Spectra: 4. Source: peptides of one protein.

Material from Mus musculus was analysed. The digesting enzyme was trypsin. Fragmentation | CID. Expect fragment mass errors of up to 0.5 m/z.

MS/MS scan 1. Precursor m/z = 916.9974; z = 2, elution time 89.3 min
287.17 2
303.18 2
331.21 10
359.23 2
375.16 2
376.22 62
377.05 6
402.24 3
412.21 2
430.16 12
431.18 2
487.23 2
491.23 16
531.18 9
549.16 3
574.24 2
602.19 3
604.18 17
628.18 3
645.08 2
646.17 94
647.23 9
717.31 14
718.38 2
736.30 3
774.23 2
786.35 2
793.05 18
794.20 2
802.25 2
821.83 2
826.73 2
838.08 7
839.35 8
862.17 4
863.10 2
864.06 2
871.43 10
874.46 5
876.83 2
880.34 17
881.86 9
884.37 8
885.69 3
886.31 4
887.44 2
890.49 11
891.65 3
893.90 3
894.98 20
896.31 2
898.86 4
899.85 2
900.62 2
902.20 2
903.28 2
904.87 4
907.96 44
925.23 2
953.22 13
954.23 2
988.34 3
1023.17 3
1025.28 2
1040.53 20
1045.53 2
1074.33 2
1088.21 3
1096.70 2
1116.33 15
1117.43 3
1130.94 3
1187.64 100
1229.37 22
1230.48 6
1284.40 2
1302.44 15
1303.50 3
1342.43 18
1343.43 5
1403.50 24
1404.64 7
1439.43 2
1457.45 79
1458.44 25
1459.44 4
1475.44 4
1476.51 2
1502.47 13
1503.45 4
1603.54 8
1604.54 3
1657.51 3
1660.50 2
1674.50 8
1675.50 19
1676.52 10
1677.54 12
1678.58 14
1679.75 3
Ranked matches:
1. (+229.16)-TVTDFC(+57.02)YLLDK(+229.16) (prob. 0.99)
Annotation: 303.18 -> a1+, 331.21 -> b1+, 376.22 -> y1+, 377.05 -> y1+ isotope, 402.24 -> a2+, 430.16 -> b2+, 431.18 -> b2+ isotope, 491.23 -> y2+, 531.18 -> b3+, 604.18 -> y3+, 628.18 -> b4-H2O+, 646.17 -> b4+, 647.23 -> b4+ isotope, 717.31 -> y4+, 718.38 -> y4+ isotope, 793.05 -> b5+, 794.20 -> b5+ isotope, 880.34 -> y5+, 907.96 -> p-H2O++, 953.22 -> b6+, 954.23 -> b6+ isotope, 1040.53 -> y6+, 1116.33 -> b7+, 1117.43 -> b7+ isotope, 1187.64 -> y7+, 1229.37 -> b8+, 1230.48 -> b8+ isotope, 1284.40 -> y8-H2O+, 1302.44 -> y8+, 1303.50 -> y8+ isotope, 1342.43 -> b9+, 1343.43 -> b9+ isotope, 1403.50 -> y9+, 1404.64 -> y9+ isotope, 1439.43 -> b10-H2O+, 1457.45 -> b10+, 1458.44 -> b10+ isotope, 1502.47 -> y10+, 1503.45 -> y10+ isotope

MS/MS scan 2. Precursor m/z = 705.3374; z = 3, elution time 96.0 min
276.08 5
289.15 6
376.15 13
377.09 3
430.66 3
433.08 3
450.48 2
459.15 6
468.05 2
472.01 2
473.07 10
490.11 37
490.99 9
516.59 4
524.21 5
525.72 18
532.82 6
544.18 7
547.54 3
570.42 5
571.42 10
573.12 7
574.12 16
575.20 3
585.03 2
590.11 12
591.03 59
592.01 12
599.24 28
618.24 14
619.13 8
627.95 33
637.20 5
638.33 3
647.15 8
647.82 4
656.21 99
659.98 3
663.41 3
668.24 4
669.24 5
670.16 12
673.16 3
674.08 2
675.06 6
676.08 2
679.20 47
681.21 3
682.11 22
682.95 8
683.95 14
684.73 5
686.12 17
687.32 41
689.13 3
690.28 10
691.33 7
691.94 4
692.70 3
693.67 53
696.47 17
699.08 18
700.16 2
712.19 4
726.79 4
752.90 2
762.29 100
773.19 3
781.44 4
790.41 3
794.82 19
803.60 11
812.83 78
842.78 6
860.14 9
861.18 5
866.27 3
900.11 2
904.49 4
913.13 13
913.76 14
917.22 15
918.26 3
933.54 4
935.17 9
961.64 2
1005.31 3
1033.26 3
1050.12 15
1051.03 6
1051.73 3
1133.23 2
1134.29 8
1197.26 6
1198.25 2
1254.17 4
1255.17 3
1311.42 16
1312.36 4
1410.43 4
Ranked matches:
1. (+229.16)-SDGEGPYDFGGVLTNSNR (prob. 0.99)
Annotation: 376.15 -> y3+, 377.09 -> y3+ isotope, 459.15 -> y9++, 473.07 -> y4-NH3+, 490.11 -> y4+, 490.99 -> y4+ isotope, 525.72 -> b8++, 532.82 -> y10++, 573.12 -> y5-H2O+, 574.12 -> y5-NH3+, 575.20 -> y5-NH3+ isotope, 591.03 -> y5+, 592.01 -> y5+ isotope, 599.24 -> b9++, 618.24 -> b4+, 627.95 -> b10++, 656.21 -> b11++, 675.06 -> b5+, 676.08 -> b5+ isotope, 686.12 -> y6-H2O+, 762.29 -> b13++, 812.83 -> b14++, 860.14 -> y8+, 861.18 -> y8+ isotope, 913.76 -> b16++, 917.22 -> y9+ or b7-H2O+, 935.17 -> b7+, 1050.12 -> b8+, 1051.03 -> b8+ isotope, 1197.26 -> b9+, 1198.25 -> b9+ isotope, 1311.42 -> b11+, 1312.36 -> b11+ isotope, 1410.43 -> b12+

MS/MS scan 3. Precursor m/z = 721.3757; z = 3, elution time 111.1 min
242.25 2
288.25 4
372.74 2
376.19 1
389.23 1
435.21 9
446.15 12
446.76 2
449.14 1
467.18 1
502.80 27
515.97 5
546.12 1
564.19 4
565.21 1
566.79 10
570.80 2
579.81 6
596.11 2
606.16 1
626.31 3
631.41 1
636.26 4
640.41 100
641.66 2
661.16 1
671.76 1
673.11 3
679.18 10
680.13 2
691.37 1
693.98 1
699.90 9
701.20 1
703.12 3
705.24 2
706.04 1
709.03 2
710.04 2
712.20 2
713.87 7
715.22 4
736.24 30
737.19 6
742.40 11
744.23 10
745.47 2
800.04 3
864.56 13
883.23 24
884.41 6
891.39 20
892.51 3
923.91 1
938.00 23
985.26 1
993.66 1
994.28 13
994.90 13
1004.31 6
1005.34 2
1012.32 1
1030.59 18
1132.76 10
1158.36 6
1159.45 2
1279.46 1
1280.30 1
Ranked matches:
1. (+229.16)-SIDQAFLQFFGDEFLR (prob. 0.99)
Annotation: 288.25 -> y2+, 435.21 -> y3+, 446.15 -> b6++, 502.80 -> b7++, 515.97 -> y8++, 564.19 -> y4+, 565.21 -> y4+ isotope, 566.79 -> b8++, 579.81 -> y9++, 636.26 -> y10++, 640.41 -> b9++, 673.11 -> b4+, 679.18 -> y5+, 680.13 -> y5+ isotope, 713.87 -> b10++, 736.24 -> y6+, 737.19 -> y6+ isotope, 742.40 -> b11++, 744.23 -> b5+, 864.56 -> b13++, 883.23 -> y7+, 884.41 -> y7+ isotope, 891.39 -> b6+, 892.51 -> b6+ isotope, 938.00 -> b14++, 994.90 -> b15++, 1004.31 -> b7+, 1005.34 -> b7+ isotope, 1030.59 -> y8+, 1158.36 -> y9+, 1159.45 -> y9+ isotope

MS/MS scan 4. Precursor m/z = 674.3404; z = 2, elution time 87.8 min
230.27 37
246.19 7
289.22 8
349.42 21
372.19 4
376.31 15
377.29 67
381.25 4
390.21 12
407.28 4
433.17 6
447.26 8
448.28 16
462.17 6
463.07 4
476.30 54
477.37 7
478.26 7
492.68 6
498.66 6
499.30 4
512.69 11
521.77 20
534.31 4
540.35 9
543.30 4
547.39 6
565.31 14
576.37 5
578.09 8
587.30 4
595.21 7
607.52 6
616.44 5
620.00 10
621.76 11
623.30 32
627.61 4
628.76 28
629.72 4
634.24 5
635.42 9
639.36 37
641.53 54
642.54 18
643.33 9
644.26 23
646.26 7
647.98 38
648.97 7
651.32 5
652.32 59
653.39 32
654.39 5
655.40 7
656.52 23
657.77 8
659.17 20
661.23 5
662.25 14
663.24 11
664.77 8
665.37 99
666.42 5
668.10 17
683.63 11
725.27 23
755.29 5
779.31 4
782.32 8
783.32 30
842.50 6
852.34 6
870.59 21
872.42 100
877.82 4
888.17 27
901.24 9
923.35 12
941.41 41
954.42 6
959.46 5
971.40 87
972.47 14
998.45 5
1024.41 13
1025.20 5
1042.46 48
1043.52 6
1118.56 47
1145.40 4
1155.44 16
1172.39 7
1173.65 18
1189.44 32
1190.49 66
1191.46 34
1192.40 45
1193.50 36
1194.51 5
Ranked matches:
1. (+229.16)-FVFC(+57.02)SATMR (prob. 0.99)
Annotation: 377.29 -> b1+, 390.21 -> y3-NH3+, 407.28 -> y3+, 448.28 -> a2+, 476.30 -> b2+, 477.37 -> b2+ isotope, 565.31 -> y5+, 623.30 -> b3+, 665.37 -> p-H2O++, 725.27 -> y6+, 783.32 -> b4+, 852.34 -> b5-H2O+, 872.42 -> y7+, 923.35 -> b6-H2O+, 941.41 -> b6+, 954.42 -> y8-NH3+, 971.40 -> y8+, 972.47 -> y8+ isotope, 1024.41 -> b7-H2O+, 1042.46 -> b7+, 1043.52 -> b7+ isotope, 1155.44 -> b8-H2O+, 1173.65 -> b8+

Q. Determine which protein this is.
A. Protein SCAI (Scai, Q8C8N2).

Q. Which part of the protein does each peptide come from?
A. TVTDFCYLLDK (58-68), SDGEGPYDFGGVLTNSNR (378-395), SIDQAFLQFFGDEFLR (523-538), FVFCSATMR (544-552).

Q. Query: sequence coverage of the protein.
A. They cover 9% of the protein, 54 of its 606 residues.